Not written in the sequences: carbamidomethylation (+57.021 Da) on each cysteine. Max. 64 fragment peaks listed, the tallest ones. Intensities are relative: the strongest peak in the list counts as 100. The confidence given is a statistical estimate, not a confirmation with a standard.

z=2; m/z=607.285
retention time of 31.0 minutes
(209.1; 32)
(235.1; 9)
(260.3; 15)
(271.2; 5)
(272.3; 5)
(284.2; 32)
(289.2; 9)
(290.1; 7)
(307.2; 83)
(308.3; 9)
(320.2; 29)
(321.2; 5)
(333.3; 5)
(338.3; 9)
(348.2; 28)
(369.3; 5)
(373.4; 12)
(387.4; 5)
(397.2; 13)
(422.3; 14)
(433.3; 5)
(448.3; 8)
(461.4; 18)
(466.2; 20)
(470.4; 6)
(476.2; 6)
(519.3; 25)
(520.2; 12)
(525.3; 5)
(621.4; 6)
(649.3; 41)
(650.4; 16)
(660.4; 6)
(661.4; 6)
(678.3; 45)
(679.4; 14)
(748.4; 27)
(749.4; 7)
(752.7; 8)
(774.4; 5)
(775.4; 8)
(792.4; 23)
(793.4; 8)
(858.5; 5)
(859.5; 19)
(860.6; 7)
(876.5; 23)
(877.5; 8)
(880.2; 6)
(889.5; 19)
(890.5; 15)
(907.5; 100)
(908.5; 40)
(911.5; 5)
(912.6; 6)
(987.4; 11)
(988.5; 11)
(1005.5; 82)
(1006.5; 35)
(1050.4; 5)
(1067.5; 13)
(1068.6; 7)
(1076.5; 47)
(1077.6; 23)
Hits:
* HAEQVLNDCK - confident, 99%
Modified residues: only the fixed ones
Theoretical neutral mass: 1212.5557 Da
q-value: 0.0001
Organism: Bdellovibrio bacteriovorus
Measured neutral mass: 1212.555 Da
Residues whose order the peaks leave open: none
Fragment ions: 209.1 (b2), 289.2 (y2-18), 307.2 (y2), 320.2 (b3-18), 338.3 (b3), 422.3 (y3), 448.3 (b4-18), 466.2 (b4), 519.3 (y4-17), 520.2 (y4-17 iso1), 649.3 (y5), 650.4 (y5 iso1), 660.4 (b6-18), 678.3 (b6), 679.4 (b6 iso1), 748.4 (y6), 749.4 (y6 iso1), 774.4 (b7-18), 775.4 (b7-17), 792.4 (b7), 793.4 (b7 iso1), 858.5 (y7-18), 859.5 (y7-17), 860.6 (y7-17 iso1), 876.5 (y7), 877.5 (y7 iso1), 889.5 (b8-18), 907.5 (b8), 908.5 (b8 iso1), 987.4 (y8-18), 988.5 (y8-17), 1005.5 (y8), 1006.5 (y8 iso1), 1050.4 (b9-17), 1067.5 (b9), 1068.6 (b9 iso1), 1076.5 (y9), 1077.6 (y9 iso1)

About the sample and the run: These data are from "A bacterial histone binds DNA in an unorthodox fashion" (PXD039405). Conditions of this sample: organism: Bdellovibrio bacteriovorus; material: cells; extract: sucrose gradient top fraction (soluble cytosolic proteins); method: LTQ Orbitrap Velos, CID, 120 min stepped gradient. The proteins were cleaved with trypsin. The peptide ions were fragmented by CID. Fragment masses are of low resolution, good to about 0.5 m/z.